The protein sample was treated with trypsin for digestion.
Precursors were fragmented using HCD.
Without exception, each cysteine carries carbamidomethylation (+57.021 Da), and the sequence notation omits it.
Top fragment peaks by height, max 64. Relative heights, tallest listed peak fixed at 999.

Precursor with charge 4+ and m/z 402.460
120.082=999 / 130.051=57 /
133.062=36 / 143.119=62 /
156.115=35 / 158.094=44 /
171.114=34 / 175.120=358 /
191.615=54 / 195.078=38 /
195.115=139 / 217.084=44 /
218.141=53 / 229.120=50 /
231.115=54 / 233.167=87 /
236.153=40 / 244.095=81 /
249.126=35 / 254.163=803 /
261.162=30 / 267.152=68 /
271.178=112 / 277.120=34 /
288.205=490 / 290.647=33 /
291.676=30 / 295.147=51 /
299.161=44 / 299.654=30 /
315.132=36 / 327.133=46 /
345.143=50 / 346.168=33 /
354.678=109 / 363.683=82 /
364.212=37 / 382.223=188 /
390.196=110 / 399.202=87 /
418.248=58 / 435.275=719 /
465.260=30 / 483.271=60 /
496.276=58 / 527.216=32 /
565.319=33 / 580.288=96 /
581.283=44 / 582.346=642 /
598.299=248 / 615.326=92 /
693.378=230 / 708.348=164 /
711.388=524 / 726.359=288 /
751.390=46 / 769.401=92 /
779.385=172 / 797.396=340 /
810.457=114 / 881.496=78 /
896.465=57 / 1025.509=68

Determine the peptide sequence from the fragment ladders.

With m/z 402.460 and charge 4+, the precursor has a neutral mass of 1605.811 Da.

The y ions, taken from the C-terminus, build up from water plus a proton (19.018):
y1 175.120: +156.102 = R
y2 288.205: +113.085 = L/I
y3 435.275: +147.070 = F
y4 582.346: +147.071 = F
y5 711.388: +129.042 = E
y6 810.457: +99.069 = V
y7 881.496: +71.039 = A
Final y -> MH+: 725.32 = a gap, not read here

From the N-terminus, the b series, with one proton (1.007) as its origin:
b2 254.163: +253.156 = a gap that fits P + R (order open)
b3 382.223: +128.060 = Q
b4 483.271: +101.048 = T
b5 598.299: +115.028 = D
b6 726.359: +128.060 = Q
b7 797.396: +71.037 = A
b8 896.465: +99.069 = V
b9 1025.509: +129.044 = E

What the steps support is {253.156}QTDQAVEFFLR; they leave the rest open. Read L as L or I.

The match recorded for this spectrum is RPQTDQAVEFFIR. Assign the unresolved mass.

RP accounts for the 253.156 gap (calc. 253.154).
The whole peptide comes to 1605.826 Da, against 1605.811 measured.

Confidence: probable, 90%
Ion assignments:
F immonium: 120.082
internal AV-CO: 143.119
y1-NH3: 158.094
internal AV: 171.114
y1: 175.120
b3++: 191.615
internal TD: 217.084
y3++: 218.141
internal VE: 229.120
internal FI-CO: 233.167
b2-H2O: 236.153
internal DQ: 244.095
internal EF-CO: 249.126
b2: 254.163
internal FI: 261.162
internal FF-CO: 267.152
y2-NH3: 271.178
internal EF: 277.120
y2: 288.205
b5-H2O++: 290.647
y4++: 291.676
internal FF: 295.147
b5++: 299.654
internal DQA: 315.132
internal QTD-H2O: 327.133
internal QTD: 345.143
b6-H2O++: 354.678
b6++: 363.683
b3-H2O: 364.212
b3: 382.223
b7-H2O++: 390.196
b7++: 399.202
y3-NH3: 418.248
y3: 435.275
b4-H2O: 465.260
b4: 483.271
y8-H2O++: 496.276
y4-NH3: 565.319
b5-H2O: 580.288
y4: 582.346
b5: 598.299
y5-H2O: 693.378
b6-H2O: 708.348
y5: 711.388
b6: 726.359
a7: 769.401
b7-H2O: 779.385
b7: 797.396
y6: 810.457
y7: 881.496
b8: 896.465
b9: 1025.509